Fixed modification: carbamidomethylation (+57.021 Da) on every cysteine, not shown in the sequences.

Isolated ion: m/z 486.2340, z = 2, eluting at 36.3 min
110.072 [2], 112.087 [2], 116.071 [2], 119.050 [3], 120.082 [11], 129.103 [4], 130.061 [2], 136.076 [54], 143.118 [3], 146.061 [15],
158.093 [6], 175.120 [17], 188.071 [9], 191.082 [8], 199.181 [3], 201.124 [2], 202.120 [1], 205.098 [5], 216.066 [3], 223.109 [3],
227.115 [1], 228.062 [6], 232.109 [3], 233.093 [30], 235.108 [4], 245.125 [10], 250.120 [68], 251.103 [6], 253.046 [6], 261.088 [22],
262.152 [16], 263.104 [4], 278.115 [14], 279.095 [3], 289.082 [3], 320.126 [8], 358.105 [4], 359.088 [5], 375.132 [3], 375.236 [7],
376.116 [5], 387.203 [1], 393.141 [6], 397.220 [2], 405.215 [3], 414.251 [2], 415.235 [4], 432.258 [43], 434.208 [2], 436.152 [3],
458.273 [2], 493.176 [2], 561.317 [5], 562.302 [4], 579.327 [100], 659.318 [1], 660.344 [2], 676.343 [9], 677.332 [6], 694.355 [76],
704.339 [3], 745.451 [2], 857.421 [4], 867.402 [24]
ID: NYDFGISR
Estimated probability: 99%
Modifications: none
Calculated mass: 970.4508 Da
Precursor mass error: +2.7 ppm
Bonds covered: 7 of 7
Peaks accounted for: [(175.120, "y1"), (262.152, "y2"), (375.236, "y3"), (432.258, "y4"), (579.327, "y5"), (694.355, "y6"), (857.421, "y7"), (278.115, "b2"), (393.141, "b3"), (158.093, "y1-NH3"), (245.125, "y2-NH3"), (414.251, "y4-H2O"), (415.235, "y4-NH3"), (561.317, "y5-H2O"), (562.302, "y5-NH3"), (676.343, "y6-H2O"), (677.332, "y6-NH3"), (261.088, "b2-NH3"), (375.132, "b3-H2O"), (376.116, "b3-NH3"), (250.120, "a2"), (201.124, "int IS"), (205.098, "int FG"), (235.108, "int DF-CO"), (263.104, "int DF"), (320.126, "int DFG"), (405.215, "int FGIS"), (112.087, "immonium R-NH3"), (120.082, "immonium F"), (136.076, "immonium Y")]

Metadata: The sample derives from Homo sapiens. The data were collected using HCD fragmentation.